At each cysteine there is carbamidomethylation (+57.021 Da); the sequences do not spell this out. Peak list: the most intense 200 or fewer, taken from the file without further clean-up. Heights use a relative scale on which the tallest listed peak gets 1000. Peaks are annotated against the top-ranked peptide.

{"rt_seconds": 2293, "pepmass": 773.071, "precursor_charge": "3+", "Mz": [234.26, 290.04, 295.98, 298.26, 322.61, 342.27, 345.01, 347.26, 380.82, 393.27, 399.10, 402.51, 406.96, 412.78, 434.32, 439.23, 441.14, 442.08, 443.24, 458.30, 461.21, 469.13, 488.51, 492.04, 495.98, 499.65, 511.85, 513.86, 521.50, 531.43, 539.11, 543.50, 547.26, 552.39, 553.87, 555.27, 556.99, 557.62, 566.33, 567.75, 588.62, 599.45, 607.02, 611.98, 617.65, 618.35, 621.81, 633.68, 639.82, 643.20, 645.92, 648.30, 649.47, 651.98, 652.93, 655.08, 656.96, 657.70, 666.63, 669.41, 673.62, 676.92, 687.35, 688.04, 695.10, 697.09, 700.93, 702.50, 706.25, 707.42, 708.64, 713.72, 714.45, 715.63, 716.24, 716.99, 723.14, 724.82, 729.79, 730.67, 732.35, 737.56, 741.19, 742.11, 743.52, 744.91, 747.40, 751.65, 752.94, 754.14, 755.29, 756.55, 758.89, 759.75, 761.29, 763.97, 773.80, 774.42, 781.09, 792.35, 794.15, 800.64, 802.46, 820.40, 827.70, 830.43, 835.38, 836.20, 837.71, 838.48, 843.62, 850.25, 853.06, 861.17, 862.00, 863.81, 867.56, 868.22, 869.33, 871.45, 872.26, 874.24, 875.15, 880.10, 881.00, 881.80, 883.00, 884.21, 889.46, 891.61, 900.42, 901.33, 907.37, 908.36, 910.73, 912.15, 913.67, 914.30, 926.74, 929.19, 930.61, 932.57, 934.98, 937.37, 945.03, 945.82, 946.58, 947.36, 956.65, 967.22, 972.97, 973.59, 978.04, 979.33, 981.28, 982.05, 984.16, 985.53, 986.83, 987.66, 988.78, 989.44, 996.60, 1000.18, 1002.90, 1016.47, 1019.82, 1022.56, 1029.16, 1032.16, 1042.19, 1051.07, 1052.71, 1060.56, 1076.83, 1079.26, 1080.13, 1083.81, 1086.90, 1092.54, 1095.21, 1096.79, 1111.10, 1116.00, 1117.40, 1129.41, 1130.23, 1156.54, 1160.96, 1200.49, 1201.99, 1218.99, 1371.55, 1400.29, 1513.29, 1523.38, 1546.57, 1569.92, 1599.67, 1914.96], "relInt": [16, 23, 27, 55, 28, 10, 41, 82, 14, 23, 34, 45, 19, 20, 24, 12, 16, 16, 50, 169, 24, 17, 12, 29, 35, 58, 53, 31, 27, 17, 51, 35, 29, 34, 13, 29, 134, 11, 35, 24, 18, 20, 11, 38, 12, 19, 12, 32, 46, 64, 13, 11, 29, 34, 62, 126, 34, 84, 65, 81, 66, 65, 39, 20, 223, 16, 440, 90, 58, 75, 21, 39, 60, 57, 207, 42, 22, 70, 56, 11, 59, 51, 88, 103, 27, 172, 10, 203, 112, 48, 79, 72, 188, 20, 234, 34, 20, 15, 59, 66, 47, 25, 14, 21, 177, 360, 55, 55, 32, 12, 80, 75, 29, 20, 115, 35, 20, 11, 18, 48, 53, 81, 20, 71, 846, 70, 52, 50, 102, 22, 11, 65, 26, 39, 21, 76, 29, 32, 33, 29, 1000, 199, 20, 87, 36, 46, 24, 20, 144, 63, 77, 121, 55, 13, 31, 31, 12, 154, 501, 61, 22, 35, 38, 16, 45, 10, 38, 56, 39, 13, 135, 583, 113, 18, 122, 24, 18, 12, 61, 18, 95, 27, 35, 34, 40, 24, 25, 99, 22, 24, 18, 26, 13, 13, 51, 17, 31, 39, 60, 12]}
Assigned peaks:
- 347.26: y3
- 761.29: y7
- 874.24: y8
- 989.44: y9
- 1117.40: y10
- 716.24: y14(2+)
- 1546.57: y15
- 830.43: y16(2+)
- 881.00: y17(2+)
- 930.61: y18(2+)
- 986.83: y19(2+)
- 1051.07: y20(2+)
- 700.93: y20(3+)
- 345.01: b3
- 458.30: b4
- 1129.41: b11
- 1200.49: b12
- 1042.19: y20-H2O(2+)
- 695.10: y20-H2O(3+)
- 1076.83: b21-H2O(2+)
- 556.99: b5 or b11-NH3(2+)
- 827.70: b16-H2O(2+) or b16-NH3(2+)
- 875.15: y8 isotope
Putative peptide: SEQIVTIDGADAKDLDDAISLK
Probability: 0.99
Cleavages seen: 13 of 21 | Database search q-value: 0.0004 | Residues the ladder does not order: S1-E2, G9-D11, D16-I19, S20-K22

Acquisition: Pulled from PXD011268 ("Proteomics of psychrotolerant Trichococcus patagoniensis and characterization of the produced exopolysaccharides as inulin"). The sample was taken from Trichococcus patagoniensis. Recorded for this sample: strain: DSM 18806T; material: cells; treatment: growth at 0 °C; extract: French press lysate, in-gel tryptic digest; fraction: gel slice b. Protein digestion was performed with trypsin. Run on LTQ Orbitrap, fragmented with CID. Fragments were measured at unit resolution, so match them within 0.5 m/z.